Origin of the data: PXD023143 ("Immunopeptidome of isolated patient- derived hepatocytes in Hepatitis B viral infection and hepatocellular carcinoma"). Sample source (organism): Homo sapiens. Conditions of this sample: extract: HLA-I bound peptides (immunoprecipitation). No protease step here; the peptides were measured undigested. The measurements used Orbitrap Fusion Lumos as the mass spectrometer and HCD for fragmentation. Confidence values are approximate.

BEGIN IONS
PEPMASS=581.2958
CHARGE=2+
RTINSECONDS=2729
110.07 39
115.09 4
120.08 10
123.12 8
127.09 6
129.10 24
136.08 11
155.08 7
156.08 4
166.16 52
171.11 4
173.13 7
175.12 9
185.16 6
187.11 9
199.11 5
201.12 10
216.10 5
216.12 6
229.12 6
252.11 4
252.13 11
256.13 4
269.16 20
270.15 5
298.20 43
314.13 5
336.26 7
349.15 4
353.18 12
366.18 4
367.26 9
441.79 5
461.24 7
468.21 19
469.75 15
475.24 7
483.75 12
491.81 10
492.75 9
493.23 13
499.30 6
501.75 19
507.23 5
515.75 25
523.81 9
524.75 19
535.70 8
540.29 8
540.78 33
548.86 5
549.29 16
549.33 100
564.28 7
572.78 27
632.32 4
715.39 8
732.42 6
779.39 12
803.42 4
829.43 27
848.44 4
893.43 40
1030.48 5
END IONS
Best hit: SQRM[Oxidation]LFNHI [99%]
Modified residues: oxidation on M4; Elemental formula: C50H80N16O14S; Precursor error: +0.8 ppm; Backbone bonds with an ion: 5 of 8; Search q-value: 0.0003; From protein: Dedicator of cytokinesis protein 4 (DOCK4, Q8N1I0); Species: Homo sapiens; Measured neutral mass: 1160.577 Da; Stretches of unproven order: S1-Q2, R3-L5
Marked peaks: {"110.07": "imm. H", "120.08": "imm. F", "216.10": "b2", "269.16": "y2", "366.18": "y3-NH3", "507.23": "b8-NH3^2", "515.75": "b8^2", "572.78": "parent-NH3^2", "632.32": "b5", "715.39": "b6-CH4SO", "779.39": "b6", "829.43": "b7-CH4SO", "893.43": "b7", "1030.48": "b8"}